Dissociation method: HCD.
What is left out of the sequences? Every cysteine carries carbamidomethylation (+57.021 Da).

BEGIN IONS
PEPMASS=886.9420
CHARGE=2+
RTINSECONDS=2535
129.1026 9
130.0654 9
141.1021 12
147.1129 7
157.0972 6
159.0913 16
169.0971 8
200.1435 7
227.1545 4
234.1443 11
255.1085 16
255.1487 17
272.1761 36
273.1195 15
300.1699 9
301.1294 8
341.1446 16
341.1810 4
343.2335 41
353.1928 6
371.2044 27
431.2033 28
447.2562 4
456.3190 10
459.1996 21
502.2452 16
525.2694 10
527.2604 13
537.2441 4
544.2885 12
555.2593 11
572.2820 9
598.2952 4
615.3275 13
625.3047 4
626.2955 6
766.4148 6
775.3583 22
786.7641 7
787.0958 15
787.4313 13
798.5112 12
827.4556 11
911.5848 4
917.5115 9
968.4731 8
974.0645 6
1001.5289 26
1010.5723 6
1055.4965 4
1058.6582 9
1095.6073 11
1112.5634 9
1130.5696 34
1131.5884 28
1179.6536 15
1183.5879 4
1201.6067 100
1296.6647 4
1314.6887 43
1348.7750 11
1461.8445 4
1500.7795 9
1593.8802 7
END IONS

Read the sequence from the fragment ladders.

Taking the precursor at m/z 886.9420 with its charge of 2+, we get a neutral mass of 1771.869 Da.

y ladder (C-terminus first), start = water + proton (19.018):
y1 147.1129: +128.0951 = K
y2 234.1443: +87.0314 = S
y3 371.2044: +137.0601 = H
y4 502.2452: +131.0408 = M
y5 615.3275: +113.0823 = L/I
y6 775.3583: +160.0308 = C(+57.02)
y8 1001.5289: +226.1706 = tentatively L/I + L/I
y9 1130.5696: +129.0407 = E
y10 1201.6067: +71.0371 = A
y11 1314.6887: +113.0820 = L/I
y12 1500.7795: +186.0908 = W
Last y -> MH+ (whole peptide): 272.10 = residues not identified by this step

b ladder, starting at 1.007 for a proton, read from the N-terminus:
b 273.1195: +272.1122 = residues not identified by this step
b 459.1996: +186.0801 = W
b 572.2820: +113.0824 = L/I

Putting the steps together: (272.1122 Da)WLAE(226.1706 Da)CLMHSK. This is not a full sequence. Each L may be isoleucine.

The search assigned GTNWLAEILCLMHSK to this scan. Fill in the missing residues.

272.1122 = GTN (calculated 272.112)
226.1706 = IL (calculated 226.168)
Calculated mass 1771.875 Da; observed 1771.869 Da.

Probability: 0.99
Ion assignments: 1201.6067 is y10 | 1314.6887 is y11 | 272.1761 is internal WL-CO | 1130.5696 is y9 | 431.2033 is a4 | 371.2044 is y3 | 1001.5289 is y8 | 775.3583 is y6 | 459.1996 is b4 | 502.2452 is y4 | 159.0913 is W immonium | 255.1085 is b3-H2O | 273.1195 is b3 | 615.3275 is y5 | 544.2885 is a5 | 234.1443 is y2 | 555.2593 is b5-NH3 | 129.1026 is y1-H2O | 572.2820 is b5 | 300.1699 is internal WL | 1112.5634 is y9-H2O | 1500.7795 is y12 | 301.1294 is internal NW | 147.1129 is y1 | 353.1928 is y3-H2O | 626.2955 is b6-NH3 | 598.2952 is y5-NH3 | 1183.5879 is y10-H2O | 625.3047 is b6-H2O